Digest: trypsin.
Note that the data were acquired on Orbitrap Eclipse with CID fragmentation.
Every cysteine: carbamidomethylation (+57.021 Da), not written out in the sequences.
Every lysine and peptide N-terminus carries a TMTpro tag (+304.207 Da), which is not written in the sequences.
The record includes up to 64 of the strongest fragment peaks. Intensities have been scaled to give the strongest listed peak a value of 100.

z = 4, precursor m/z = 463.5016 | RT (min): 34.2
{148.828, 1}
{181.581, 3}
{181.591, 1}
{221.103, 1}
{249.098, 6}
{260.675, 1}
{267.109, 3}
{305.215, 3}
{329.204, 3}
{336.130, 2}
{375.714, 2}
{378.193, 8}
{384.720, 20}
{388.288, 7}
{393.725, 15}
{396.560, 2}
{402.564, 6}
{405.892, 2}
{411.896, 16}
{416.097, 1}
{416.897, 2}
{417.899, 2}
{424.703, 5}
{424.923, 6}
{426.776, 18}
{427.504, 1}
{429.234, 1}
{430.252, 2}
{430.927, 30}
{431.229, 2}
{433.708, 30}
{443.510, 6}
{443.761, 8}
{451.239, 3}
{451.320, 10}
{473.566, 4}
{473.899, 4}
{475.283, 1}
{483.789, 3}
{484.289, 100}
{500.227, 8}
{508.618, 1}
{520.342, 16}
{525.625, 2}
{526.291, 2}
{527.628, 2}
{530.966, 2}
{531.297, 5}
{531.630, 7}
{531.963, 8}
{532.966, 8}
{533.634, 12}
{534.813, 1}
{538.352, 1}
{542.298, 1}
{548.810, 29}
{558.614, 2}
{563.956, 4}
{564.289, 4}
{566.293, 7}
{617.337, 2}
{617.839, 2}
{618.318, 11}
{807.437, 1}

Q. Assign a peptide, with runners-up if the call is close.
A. KDDEHS[Phospho]K
Confidence: confident

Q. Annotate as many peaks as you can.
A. 451.320 = y1; 618.318 = y2; 378.193 = y3^2; 500.227 = y5^2; 426.776 = b2^2; 484.289 = b3^2; 548.810 = b4^2; 617.337 = b5^2; 411.896 = b5^3; 520.342 = y2-H3PO4; 260.675 = y2-H3PO4^2; 329.204 = y3-H3PO4^2; 393.725 = y4-H3PO4^2; 433.708 = y4-H2O^2; 451.239 = y5-H3PO4^2; 475.283 = b3-H2O^2; 249.098 = int EH-H2O; 267.109 = int EH; 305.215 = whole tag; 617.839 = b5^2 isotope

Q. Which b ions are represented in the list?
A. b2, b3, b4 and b5.

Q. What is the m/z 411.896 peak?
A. For m/z 411.896, the assignment is b5^3: the first 5 residues (KDDEH), charge 3+.

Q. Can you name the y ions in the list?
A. y1, y2, y3 and y5.